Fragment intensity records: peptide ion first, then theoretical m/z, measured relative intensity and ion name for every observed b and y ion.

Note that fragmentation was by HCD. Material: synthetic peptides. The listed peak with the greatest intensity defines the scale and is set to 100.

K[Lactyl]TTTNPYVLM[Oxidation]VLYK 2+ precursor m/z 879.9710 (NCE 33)
147.113	18	y1
302.171	63	b2
310.176	28	y2
403.219	29	b3
423.260	16	y3
489.251	3	b8 2+
504.266	3	b4
522.329	17	y4
545.793	3	b9 2+
571.320	10	y9 2+
618.309	10	b5
619.310	3	b10 2+
669.364	19	y5
782.448	33	y6
881.516	15	y7
1044.580	10	y8
1090.578	3	b9
1141.633	100	y9
1255.676	19	y10
1356.723	12	y11
1457.771	14	y12
1558.819	7	y13

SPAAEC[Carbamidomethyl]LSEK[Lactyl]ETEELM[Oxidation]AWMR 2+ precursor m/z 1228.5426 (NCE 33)
175.119	84	y1
185.092	54	b2
256.129	100	b3
306.159	54	y2
327.166	94	b4
563.276	63	y4
1182.528	48	y9
1640.729	42	y12
1727.761	36	y13

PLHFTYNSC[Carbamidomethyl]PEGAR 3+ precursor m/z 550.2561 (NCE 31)
175.119	12	y1
211.144	2	b2
246.156	1	y2
248.139	1	b4 2+
265.140	15	y5 2+
298.663	3	b5 2+
303.178	14	y3
345.155	4	y6 2+
348.203	4	b3
380.195	3	b6 2+
432.220	7	y4
437.216	4	b7 2+
480.732	9	b8 2+
495.271	5	b4
527.225	4	y9 2+
529.273	100	y5
596.319	6	b5
689.304	11	y6
702.306	9	b12 2+
759.382	4	b6
776.336	7	y7
873.425	6	b7
890.378	1	y8
960.457	4	b8
1053.442	1	y9
1120.488	1	b9

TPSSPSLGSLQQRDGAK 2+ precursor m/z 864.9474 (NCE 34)
147.113	68	y1
199.108	12	b2
218.150	11	y2
286.140	17	b3
373.172	46	b4
470.225	16	b5
670.341	25	b7
670.352	25	b13 2+
1059.554	12	y10
1172.638	100	y11

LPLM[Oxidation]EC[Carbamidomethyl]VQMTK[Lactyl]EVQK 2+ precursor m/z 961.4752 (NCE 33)
147.113	38	y1
211.144	100	b2
275.171	44	y2
324.228	27	b3
374.240	54	y3
471.264	39	b4
503.282	47	y4
600.306	19	b5
703.398	31	y5
804.446	50	y6
935.487	56	y7
1063.545	97	y8
1162.614	47	y9

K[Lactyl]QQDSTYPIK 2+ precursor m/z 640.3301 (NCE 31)
147.113	36	y1
260.197	8	y2
329.182	55	b2
357.250	100	y3
412.213	4	y7 2+
457.241	11	b3
462.209	2	b7 2+
520.313	16	y4
567.277	1	b9 2+
572.267	3	b4
621.361	5	y5
659.299	1	b5
708.393	14	y6
760.347	5	b6
823.420	20	y7
923.411	8	b7
951.478	50	y8
1079.537	13	y9
1133.547	1	b9

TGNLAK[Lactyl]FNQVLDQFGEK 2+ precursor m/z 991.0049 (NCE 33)
147.113	14	y1
159.076	16	b2
273.119	100	b3
276.155	3	y2
333.177	39	y3
386.203	33	b4
457.241	31	b5
480.245	49	y4
532.275	2	y9 2+
608.304	43	y5
657.357	19	b6
687.357	2	b12 2+
723.331	53	y6
804.425	6	b7
836.415	69	y7
918.468	5	b8
935.483	39	y8
1046.526	23	b9
1063.542	19	y9
1177.585	54	y10
1324.653	87	y11
1524.769	46	y12
1595.806	26	y13

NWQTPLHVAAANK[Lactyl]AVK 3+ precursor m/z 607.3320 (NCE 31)
147.113	100	y1
246.181	2	y2
301.130	35	b2
517.334	7	y4
540.812	22	y10 2+
631.377	13	y5
645.880	31	y12 2+
652.331	9	b12 2+
696.404	7	y13 2+
773.452	32	y7
844.489	64	y8
853.473	1	y15 2+
943.557	19	y9
1080.616	8	y10
1290.753	5	y12

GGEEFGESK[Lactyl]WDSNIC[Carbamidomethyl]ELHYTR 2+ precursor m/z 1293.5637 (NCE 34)
175.119	98	y1
439.230	74	y3
576.289	100	y4
689.373	54	y5

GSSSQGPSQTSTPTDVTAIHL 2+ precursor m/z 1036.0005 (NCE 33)
145.061	5	b2
232.093	3	b3
269.161	100	y2
319.125	5	b4
382.245	17	y3
447.183	8	b5
453.282	18	y4
504.205	9	b6
554.330	28	y5
601.258	2	b7
653.398	15	y6
688.290	4	b8
768.425	4	y7
784.402	7	y15 2+
816.348	2	b9
869.473	3	y8
917.396	6	b10
966.525	77	y9
1067.573	24	y10
1105.476	5	b12
1154.605	29	y11
1255.653	35	y12
1383.711	3	y13
1470.743	9	y14
1567.796	18	y15
1624.818	19	y16